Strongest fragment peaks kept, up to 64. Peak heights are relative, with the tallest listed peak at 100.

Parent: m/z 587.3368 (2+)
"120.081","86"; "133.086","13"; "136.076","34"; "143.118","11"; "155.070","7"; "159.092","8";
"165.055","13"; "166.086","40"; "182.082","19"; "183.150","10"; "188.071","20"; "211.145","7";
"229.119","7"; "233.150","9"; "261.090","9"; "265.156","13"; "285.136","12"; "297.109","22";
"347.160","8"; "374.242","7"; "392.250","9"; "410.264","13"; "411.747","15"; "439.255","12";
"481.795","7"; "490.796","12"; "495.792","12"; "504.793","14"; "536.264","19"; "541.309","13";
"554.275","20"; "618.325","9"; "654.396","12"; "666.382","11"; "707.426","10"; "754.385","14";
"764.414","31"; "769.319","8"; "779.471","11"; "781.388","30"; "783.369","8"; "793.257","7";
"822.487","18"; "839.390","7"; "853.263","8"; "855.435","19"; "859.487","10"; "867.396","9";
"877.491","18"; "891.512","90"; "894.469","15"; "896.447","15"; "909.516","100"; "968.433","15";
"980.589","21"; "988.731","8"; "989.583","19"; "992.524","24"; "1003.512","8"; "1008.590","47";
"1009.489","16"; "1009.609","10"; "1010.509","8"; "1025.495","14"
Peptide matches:
* SPSIRLPASVF	99%
Modified residues: none
Calculated mass: 1172.6554 Da
Error: +3.1 ppm
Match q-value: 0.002
Protein match: Protein DOP1B (DOP1B, Q9Y3R5)
Protein positions: 192-202
Residues the ladder does not order: S1-P2, S3-R5, P7-A8
Peak annotations: b(9) 909.516 | b(9)-H2O 891.512 | immonium F 120.081 | b(10) 1008.590 | y(1) 166.086 | a(10) 980.589 | y(9) 989.583 | b(8) 822.487 | b(8)++ 411.747 | b(10)++ 504.793 | y(2) 265.156 | b(5) 541.309 | b(10)-H2O++ 495.792 | b(6) 654.396 | int. LP-CO 183.150 | int. LP 211.145

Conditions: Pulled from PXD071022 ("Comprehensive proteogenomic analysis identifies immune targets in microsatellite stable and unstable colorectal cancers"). Source organism: Homo sapiens. These peptides were analyzed without prior protease digestion. The experiment used Orbitrap Ascend as its mass spectrometer.